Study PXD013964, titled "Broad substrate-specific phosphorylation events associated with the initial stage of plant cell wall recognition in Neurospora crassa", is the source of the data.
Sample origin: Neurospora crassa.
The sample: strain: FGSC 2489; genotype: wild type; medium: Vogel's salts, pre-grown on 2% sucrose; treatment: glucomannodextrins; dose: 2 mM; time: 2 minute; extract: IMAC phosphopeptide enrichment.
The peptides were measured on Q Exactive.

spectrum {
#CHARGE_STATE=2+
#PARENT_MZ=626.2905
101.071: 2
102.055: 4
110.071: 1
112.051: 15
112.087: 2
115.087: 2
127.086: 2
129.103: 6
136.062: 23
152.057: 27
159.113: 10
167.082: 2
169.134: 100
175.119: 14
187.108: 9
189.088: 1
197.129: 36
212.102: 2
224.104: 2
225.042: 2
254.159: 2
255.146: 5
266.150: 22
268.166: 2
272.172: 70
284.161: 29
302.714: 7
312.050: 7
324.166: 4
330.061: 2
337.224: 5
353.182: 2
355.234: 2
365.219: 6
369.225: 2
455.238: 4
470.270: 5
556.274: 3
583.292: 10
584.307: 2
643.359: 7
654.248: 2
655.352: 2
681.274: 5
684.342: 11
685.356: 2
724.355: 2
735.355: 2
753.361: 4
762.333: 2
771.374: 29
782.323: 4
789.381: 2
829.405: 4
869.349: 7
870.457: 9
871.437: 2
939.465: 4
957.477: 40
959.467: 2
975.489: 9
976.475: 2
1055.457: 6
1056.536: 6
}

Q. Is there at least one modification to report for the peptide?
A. Yes, report phosphorylation on S10.

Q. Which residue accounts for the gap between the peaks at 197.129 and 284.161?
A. Peak-to-peak difference 87.032; matches serine (S), residue mass 87.032.

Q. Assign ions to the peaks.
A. 175.12 (y1 +R); 272.17 (y2 +P); 681.27 (y6); 782.32 (y7 +T); 869.35 (y8 +S); 1055.46 (y10 +SV); 197.13 (b2 +PV); 284.16 (b3 +S); 470.27 (b5 +VS); 254.16 (y2-H2O); 255.15 (y2-NH3); 455.24 (y4-H3PO4); 583.29 (y6-H3PO4); 684.34 (y7-H3PO4); 771.37 (y8-H3PO4); 870.46 (y9-H3PO4); 957.48 (y10-H3PO4); 1056.54 (y11-H3PO4); 266.15 (b3-H2O); 365.22 (b4-H2O); 169.13 (a2); 159.11 (internal-VS-CO); 187.11 (internal-VS); 189.09 (internal-ST); 112.09 (immonium R-NH3); 685.36 (y7-H3PO4 isotope)

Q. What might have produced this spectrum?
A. PVSVSTGANS[Phospho]PR (99%)